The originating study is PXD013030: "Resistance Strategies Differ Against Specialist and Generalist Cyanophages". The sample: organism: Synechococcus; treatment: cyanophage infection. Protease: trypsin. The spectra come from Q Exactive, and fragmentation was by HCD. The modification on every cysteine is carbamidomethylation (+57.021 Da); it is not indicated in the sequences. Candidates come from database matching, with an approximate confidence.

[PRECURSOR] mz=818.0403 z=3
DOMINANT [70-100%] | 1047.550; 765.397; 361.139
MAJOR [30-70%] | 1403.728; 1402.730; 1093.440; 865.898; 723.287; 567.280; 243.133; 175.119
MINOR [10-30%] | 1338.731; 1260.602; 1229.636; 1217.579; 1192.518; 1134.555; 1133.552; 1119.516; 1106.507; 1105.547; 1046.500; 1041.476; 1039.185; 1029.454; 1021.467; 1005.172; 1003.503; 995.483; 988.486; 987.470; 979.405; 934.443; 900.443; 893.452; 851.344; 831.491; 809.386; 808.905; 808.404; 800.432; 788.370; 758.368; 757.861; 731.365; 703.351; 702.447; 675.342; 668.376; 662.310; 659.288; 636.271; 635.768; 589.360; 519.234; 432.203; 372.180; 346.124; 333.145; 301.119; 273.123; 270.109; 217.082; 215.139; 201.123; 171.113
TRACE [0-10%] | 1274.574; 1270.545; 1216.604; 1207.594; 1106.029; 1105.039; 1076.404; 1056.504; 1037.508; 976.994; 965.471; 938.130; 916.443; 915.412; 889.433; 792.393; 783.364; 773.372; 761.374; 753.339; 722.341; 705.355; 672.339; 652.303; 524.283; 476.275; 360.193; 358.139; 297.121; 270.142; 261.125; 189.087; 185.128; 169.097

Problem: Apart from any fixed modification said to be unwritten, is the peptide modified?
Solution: Yes, it is modified: oxidation on M17.

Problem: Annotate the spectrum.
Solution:
175.12 → y1
432.20 → y3
519.23 → y4
723.29 → y6
851.34 → y7
979.41 → y8
1093.44 → y9
1192.52 → y10
243.13 → b2
372.18 → b3
731.37 → b6
788.37 → b7
916.44 → b8
987.47 → b9
1260.60 → b11
659.29 → y6-64
915.41 → y8-64
1029.45 → y9-64
1076.40 → y9-17
215.14 → a2
360.19 → internal-PYV

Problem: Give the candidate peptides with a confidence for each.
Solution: IEEPYVGQACLVNQQGM[+15.9949]SPCR 99%

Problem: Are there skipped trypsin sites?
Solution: It has none.